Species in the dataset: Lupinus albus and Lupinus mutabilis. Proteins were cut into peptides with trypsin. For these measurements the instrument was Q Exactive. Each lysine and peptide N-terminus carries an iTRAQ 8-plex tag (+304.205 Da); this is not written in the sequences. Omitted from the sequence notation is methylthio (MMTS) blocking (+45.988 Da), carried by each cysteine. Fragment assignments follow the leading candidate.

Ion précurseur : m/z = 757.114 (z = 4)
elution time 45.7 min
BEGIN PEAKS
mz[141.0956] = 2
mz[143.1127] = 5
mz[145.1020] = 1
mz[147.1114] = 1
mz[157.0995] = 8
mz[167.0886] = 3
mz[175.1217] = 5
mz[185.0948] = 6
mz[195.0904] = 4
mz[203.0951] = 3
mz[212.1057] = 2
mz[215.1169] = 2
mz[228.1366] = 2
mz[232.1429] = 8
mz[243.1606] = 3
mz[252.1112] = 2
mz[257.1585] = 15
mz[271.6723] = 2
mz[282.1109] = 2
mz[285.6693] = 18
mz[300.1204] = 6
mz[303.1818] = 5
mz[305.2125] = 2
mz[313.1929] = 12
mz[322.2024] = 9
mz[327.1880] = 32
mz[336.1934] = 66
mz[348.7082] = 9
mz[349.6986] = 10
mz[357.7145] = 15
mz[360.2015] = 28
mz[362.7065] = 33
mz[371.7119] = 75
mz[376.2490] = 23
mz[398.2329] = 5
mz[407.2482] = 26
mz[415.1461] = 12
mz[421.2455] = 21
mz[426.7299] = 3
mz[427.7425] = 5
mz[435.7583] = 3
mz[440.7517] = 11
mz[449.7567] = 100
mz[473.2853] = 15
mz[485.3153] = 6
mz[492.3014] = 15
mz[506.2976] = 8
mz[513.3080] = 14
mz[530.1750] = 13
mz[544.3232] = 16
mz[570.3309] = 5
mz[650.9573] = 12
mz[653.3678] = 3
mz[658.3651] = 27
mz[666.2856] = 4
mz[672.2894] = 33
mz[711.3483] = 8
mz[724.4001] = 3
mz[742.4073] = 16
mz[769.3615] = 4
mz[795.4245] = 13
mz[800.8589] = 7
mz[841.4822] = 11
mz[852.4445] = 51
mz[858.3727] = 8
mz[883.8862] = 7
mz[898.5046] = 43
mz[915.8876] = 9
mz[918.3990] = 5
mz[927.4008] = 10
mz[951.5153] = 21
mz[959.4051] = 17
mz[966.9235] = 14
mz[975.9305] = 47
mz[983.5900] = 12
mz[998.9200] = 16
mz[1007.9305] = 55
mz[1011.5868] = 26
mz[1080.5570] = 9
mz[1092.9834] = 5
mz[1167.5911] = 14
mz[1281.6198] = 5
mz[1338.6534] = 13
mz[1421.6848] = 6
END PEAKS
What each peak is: y1 at 175.1217 | y2 at 232.1429 | y3 at 303.1818 | y4 at 360.2015 | y5 at 473.2853 | y6 at 544.3232 | y7 at 658.3651 | y8 at 795.4245 | y9 at 852.4445 | y9^2+ at 426.7299 | y10 at 951.5153 | y11 at 1080.5570 | y12 at 1167.5911 | y13 at 1281.6198 | y14 at 1338.6534 | y16^2+ at 800.8589 | y17^2+ at 858.3727 | y18^2+ at 915.8876 | y19^2+ at 959.4051 | y20^2+ at 1007.9305 | y20^3+ at 672.2894 | y22^2+ at 1092.9834 | b1 at 376.2490 | b2 at 513.3080 | b2^2+ at 257.1585 | b3 at 570.3309 | b3^2+ at 285.6693 | b4^2+ at 336.1934 | b5 at 742.4073 | b5^2+ at 371.7119 | b6 at 841.4822 | b6^2+ at 421.2455 | b7 at 898.5046 | b7^2+ at 449.7567 | b8 at 1011.5868 | b8^2+ at 506.2976 | y2-NH3 at 215.1169 | y15-CH4SO at 1421.6848 | y18-CH4SO^2+ at 883.8862 | y19-CH4SO^2+ at 927.4008 | y20-CH4SO^2+ at 975.9305 | y20-H2O^2+ at 998.9200 | b4-H2O at 653.3678 | b4-H2O^2+ at 327.1880 | b5-H2O at 724.4001 | b5-H2O^2+ at 362.7065 | b7-H2O^2+ at 440.7517 | a2 at 485.3153 | a8 at 983.5900 | internal-AVG at 228.1366 | internal-HN at 252.1112 | internal-PSD-H2O at 282.1109 | internal-PSD at 300.1204 | internal-PSDD at 415.1461 | internal-PSDDD at 530.1750 | cleaved tag at 305.2125
Sequence: AHGTAVGLPSDDDM[Oxidation]GNSEVGHNALGAGR (99%)
Monoisotopic mass: 3024.4262 Da
Matched intensity: 84%
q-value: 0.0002